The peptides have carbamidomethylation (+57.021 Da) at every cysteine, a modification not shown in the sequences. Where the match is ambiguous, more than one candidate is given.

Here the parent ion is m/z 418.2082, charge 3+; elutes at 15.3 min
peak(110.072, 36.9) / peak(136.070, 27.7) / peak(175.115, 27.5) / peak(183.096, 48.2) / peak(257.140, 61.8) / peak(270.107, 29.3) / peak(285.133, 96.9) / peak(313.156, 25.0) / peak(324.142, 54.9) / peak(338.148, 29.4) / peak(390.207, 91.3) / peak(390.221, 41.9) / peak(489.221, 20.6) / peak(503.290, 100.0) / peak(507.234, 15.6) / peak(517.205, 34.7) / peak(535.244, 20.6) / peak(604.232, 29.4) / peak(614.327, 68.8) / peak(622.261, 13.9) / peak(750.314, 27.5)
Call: HFSYSQLSQR
P(correct): 0.99
Modified residues: none | Chemical formula: C55H81N17O17 | Theoretical neutral mass: 1251.5996 Da | Error: +2.5 ppm | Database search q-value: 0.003 | Precursor neutral mass: 1251.603 Da | Order taken from the database: H1-F2, S3-S5, S8-Q9
Peak assignments:
peak(110.072, 36.9) (immonium H) / peak(136.070, 27.7) (unassigned) / peak(175.115, 27.5) (y1) / peak(183.096, 48.2) (unassigned) / peak(257.140, 61.8) (a2) / peak(270.107, 29.3) (unassigned) / peak(285.133, 96.9) (b2) / peak(313.156, 25.0) (unassigned) / peak(324.142, 54.9) (unassigned) / peak(338.148, 29.4) (unassigned) / peak(390.207, 91.3) (y3) / peak(390.221, 41.9) (unassigned) / peak(489.221, 20.6) (unassigned) / peak(503.290, 100.0) (y4) / peak(507.234, 15.6) (unassigned) / peak(517.205, 34.7) (unassigned) / peak(535.244, 20.6) (unassigned) / peak(604.232, 29.4) (unassigned) / peak(614.327, 68.8) (y5-NH3) / peak(622.261, 13.9) (b5) / peak(750.314, 27.5) (b6)

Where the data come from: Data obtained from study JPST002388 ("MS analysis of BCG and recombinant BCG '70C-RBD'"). Digestion enzyme: trypsin. MS instrument: TripleTOF 5600.